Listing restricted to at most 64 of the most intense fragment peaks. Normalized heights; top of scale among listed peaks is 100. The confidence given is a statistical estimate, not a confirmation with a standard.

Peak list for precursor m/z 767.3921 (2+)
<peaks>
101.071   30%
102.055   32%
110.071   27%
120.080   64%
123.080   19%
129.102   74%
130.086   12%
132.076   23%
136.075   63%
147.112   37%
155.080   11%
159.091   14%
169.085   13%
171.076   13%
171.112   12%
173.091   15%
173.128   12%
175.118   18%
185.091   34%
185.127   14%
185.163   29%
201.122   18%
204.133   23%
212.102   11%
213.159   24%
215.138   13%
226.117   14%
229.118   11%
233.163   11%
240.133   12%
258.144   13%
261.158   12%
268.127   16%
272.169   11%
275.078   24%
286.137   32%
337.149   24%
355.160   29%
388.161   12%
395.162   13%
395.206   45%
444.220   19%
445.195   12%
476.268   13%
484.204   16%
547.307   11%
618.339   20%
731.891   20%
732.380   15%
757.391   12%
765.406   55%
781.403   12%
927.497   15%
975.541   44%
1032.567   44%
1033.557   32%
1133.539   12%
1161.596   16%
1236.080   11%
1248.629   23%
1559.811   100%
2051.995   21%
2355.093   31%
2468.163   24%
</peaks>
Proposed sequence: [Acetyl]-AATSEGPLFAASIEK
Assignment confidence: high, 99%
Other candidates: n/a
PTMs: acetylation on the N-terminus | Calculated mass: 1532.7722 Da | Bonds covered: 10 of 14 | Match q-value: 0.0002 | Protein: Zinc finger C3HC-type protein 1 (Zc3hc1, Q80YV2) | Neutral mass: 1532.770 Da | Order not fixed by the main ion series: A1-A2, P7-L8, S12-E14
Fragment ions: 102.055 is E immonium, 120.080 is F immonium, 129.102 is y1-H2O, 130.086 is y1-NH3, 147.112 is y1, 185.091 is b2, 258.144 is a3, 268.127 is b3-H2O, 286.137 is b3, 355.160 is b4-H2O, 476.268 is y4, 484.204 is b5-H2O, 547.307 is y5, 618.339 is y6, 765.406 is y7, 975.541 is y9, 1032.567 is y10, 1161.596 is y11, 1248.629 is y12

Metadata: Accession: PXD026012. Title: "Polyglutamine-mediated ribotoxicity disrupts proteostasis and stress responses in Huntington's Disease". Organisms in this study: Homo sapiens and Mus musculus. Recorded for this sample: method: HCD, Orbitrap MS/MS peak list (MaxQuant). Proteins were subjected to digestion with trypsin. These are deconvoluted peaks, so an ion of higher charge, the precursor included, can appear at its 1+ m/z.